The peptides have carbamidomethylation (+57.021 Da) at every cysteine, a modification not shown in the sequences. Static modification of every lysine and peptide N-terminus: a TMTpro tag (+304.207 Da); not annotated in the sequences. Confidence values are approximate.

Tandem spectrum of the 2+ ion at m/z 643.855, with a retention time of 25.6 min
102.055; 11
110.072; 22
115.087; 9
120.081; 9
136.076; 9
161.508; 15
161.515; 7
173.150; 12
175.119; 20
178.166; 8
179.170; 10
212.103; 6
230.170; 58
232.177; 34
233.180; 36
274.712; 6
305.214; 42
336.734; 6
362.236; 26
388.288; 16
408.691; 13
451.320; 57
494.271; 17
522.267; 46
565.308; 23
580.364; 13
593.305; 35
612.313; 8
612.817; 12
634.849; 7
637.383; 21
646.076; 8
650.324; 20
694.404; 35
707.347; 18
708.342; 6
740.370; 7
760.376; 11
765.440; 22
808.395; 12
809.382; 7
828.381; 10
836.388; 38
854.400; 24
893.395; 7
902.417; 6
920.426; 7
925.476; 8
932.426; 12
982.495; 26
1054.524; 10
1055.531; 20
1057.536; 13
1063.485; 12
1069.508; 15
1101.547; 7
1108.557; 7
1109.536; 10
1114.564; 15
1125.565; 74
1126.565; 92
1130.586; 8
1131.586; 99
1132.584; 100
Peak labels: 451.320 is y1, 580.364 is y2, 637.383 is y3, 694.404 is y4, 765.440 is y5, 925.476 is y6, 362.236 is b1, 522.267 is b2, 593.305 is b3, 650.324 is b4, 707.347 is b5, 836.388 is b6, 494.271 is a2, 565.308 is a3, 808.395 is a6, 634.849 is precursor-H2O 2+, 102.055 is immonium E, 305.214 is intact tag
Candidate peptides: {"GCAGGEK": "99%"}
Modifications: only the fixed ones | Chemical formula: C41[13C]14H93N11[15N]4O17S | Calculated mass: 1285.6946 Da | Explained intensity: 33% | Bonds covered: 6 of 6 | Source protein: Heat shock-related 70 kDa protein 2 (HSPA2, P54652) | Position in protein: 190-196 | Order taken from the database: none

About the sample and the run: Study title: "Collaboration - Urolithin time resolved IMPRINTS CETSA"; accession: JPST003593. Material from Homo sapiens was analysed. Proteins were subjected to digestion with trypsin. Spectra from Q Exactive, fragmentation method HCD.